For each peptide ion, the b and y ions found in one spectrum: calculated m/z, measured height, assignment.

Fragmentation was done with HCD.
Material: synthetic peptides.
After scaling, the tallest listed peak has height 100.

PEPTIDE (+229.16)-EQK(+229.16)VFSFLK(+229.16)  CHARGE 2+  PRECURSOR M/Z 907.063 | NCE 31
359.213 12 b1
376.276 100 y1
487.271 7 b2
489.360 25 y2
636.428 15 y3
662.887 10 b7++
723.460 23 y4
727.960 50 y8++
844.529 23 b3
870.529 42 y5
943.598 30 b4
969.597 23 y6
1090.666 19 b5
1177.698 19 b6
1324.767 23 b7
1326.855 8 y7
1437.851 27 b8
1454.914 10 y8

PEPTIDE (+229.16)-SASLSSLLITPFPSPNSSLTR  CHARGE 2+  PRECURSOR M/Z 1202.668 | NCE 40
175.119 23 y1
276.167 5 y2
317.202 35 b1
388.239 34 b2
389.251 7 y3
475.271 68 b3
476.283 12 y4
563.315 8 y5
588.355 40 b4
675.387 47 b5
677.358 1 y6
762.419 77 b6
774.410 17 y7
861.442 6 y8
875.504 82 b7
958.495 37 y9
988.588 77 b8
1101.672 25 b9
1105.564 8 y10
1202.616 100 y11
1303.664 37 y12
1416.748 27 y13
1446.841 2 b12
1529.832 25 y14
1642.916 8 y15
1729.948 9 y16
1816.980 12 y17
1930.064 4 y18

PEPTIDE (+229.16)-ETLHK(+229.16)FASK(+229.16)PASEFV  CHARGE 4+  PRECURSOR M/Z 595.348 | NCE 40
118.086 29 y1
265.155 36 y2
355.705 24 b4++
356.559 48 b5+++
359.213 15 b1
405.581 16 b6+++
429.260 16 b7+++
458.271 11 b8+++
460.260 23 b2
534.334 32 b5++
573.345 45 b3
577.357 100 b9+++
607.869 13 b6++
633.387 28 b11+++
643.387 17 b7++
649.319 3 y6
662.398 44 b12+++
686.903 13 b8++
705.412 95 b13+++
710.403 11 b4
754.435 5 b14+++
834.990 4 y11++
1057.614 4 b13++

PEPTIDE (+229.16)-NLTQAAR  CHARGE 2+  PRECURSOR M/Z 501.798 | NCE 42
175.119 100 y1
246.156 6 y2
317.193 22 y3
344.213 22 b1
445.252 7 y4
457.297 20 b2
546.299 11 y5
558.345 19 b3
659.383 8 y6
686.403 33 b4
757.441 17 b5

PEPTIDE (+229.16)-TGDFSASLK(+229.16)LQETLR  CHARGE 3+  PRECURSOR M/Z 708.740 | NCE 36
175.119 94 y1
288.203 11 y2
331.218 21 b1
389.251 43 y3
503.266 100 b3
518.293 9 y4
558.851 6 y7++
615.393 6 y8++
646.352 11 y5
650.335 21 b4
658.909 13 y9++
683.393 43 b9++
737.367 15 b5
739.935 17 b10++
759.436 26 y6
803.964 13 b11++
808.404 17 b6
811.477 26 y12++
868.485 21 b12++
868.991 57 y13++
895.436 15 b7
897.502 26 y14++
975.551 34 b14++
1008.520 8 b8
1116.694 11 y7

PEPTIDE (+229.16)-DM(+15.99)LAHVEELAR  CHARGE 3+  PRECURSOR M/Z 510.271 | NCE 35
175.119 34 y1
246.156 5 y2
345.197 19 b1
359.240 18 y3
407.210 40 b5++
427.230 39 y7++
456.744 5 b6++
462.749 6 y8++
488.283 33 y4
492.233 33 b2
519.291 3 y9++
521.265 8 b7++
585.787 10 b8++
592.808 2 y10++
605.317 30 b3
617.325 100 y5
642.329 3 b9++
676.354 50 b4
716.394 83 y6
813.413 4 b5
853.453 19 y7
924.490 4 y8

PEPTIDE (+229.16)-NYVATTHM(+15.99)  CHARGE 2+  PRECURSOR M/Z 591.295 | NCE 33
166.053 20 y1
303.112 72 y2
344.213 12 b1
404.160 18 y3
505.208 9 y4
507.276 34 b2
508.772 37 b7++
606.345 50 b3
677.382 52 b4
778.430 74 b5
879.477 100 b6
1016.536 8 b7

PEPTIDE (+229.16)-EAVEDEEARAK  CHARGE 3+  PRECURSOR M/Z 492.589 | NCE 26
287.669 10 y5++
352.190 40 y6++
409.704 40 y7++
430.250 60 b2
445.288 40 y4
529.318 100 b3
574.331 60 y5
629.809 10 b9++
658.361 50 b4
665.328 20 b10++
703.373 30 y6
773.388 80 b5
818.400 50 y7
902.430 30 b6
947.443 10 y8

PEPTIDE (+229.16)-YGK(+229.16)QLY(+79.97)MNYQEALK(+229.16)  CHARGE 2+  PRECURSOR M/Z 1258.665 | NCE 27
376.276 100 y1
393.234 17 b1
450.255 5 b2
489.360 32 y2
560.397 52 y3
689.440 21 y4
807.513 24 b3
817.498 14 y5
914.449 2 b10++
935.571 19 b4
978.970 6 b11++
980.561 11 y6
1014.489 12 b12++
1048.656 10 b5
1062.552 25 y13++
1071.031 20 b13++
1094.604 6 y7
1225.645 9 y8
1291.685 4 b6
1422.726 3 b7
1468.674 5 y9

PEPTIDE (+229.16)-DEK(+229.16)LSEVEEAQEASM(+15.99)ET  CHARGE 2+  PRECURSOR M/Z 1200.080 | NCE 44
120.066 10 y1
345.197 78 b1
396.144 7 y3
474.240 38 b2
694.887 100 b8++
759.409 98 b9++
794.927 37 b10++
831.498 37 b3
858.956 15 b11++
923.478 7 b12++
944.582 17 b4
958.996 2 b13++
1002.512 5 b14++
1031.614 13 b5
1160.656 32 b6
1259.725 13 b7
1388.767 13 b8
1517.810 10 b9
1588.847 3 b10